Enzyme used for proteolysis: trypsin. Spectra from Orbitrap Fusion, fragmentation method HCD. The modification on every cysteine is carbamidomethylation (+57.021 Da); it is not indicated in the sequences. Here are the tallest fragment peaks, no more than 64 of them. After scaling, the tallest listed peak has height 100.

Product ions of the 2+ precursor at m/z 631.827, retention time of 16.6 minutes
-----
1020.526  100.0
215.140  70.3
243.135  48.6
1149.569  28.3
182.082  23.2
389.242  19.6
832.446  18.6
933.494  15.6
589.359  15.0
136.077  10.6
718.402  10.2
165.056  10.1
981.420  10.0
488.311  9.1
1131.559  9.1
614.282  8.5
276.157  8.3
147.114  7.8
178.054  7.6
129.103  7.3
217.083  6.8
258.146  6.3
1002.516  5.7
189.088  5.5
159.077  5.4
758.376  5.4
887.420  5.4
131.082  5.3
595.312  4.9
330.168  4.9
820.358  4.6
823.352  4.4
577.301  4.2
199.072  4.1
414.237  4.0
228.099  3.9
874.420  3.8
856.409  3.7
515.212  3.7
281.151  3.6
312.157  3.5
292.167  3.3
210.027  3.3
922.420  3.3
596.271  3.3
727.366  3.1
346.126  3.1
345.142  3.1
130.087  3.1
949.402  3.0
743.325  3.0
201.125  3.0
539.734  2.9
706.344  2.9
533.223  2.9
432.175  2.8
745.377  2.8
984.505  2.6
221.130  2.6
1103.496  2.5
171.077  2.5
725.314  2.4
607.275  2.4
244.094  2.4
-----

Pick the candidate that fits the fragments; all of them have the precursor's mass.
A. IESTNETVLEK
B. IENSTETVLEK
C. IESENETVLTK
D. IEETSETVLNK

A: IESTNETVLEK. Match counts for b and y ions: 13 for A, 10 for B, 6 for C and 5 for D.

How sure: 0.99
Peak identities: y_1 (147.114) | y_2 (276.157) | y_3 (389.242) | y_4 (488.311) | y_5 (589.359) | y_6 (718.402) | y_7 (832.446) | y_8 (933.494) | y_9 (1020.526) | y_10 (1149.569) | b_2 (243.135) | b_3 (330.168) | b_8 (874.420) | y_1-18 (129.103) | y_1-17 (130.087) | y_2-18 (258.146) | y_9-18 (1002.516) | y_10-18 (1131.559) | b_3-18 (312.157) | b_8-18 (856.409) | a_2 (215.140) | int(ST-18) (171.077) | int(ST) (189.088) | int(ES-18) (199.072) | int(TV) (201.125) | int(ES) (217.083) | int(NE) (244.094) | int(TNE) (345.142) | int(ESTN) (432.175)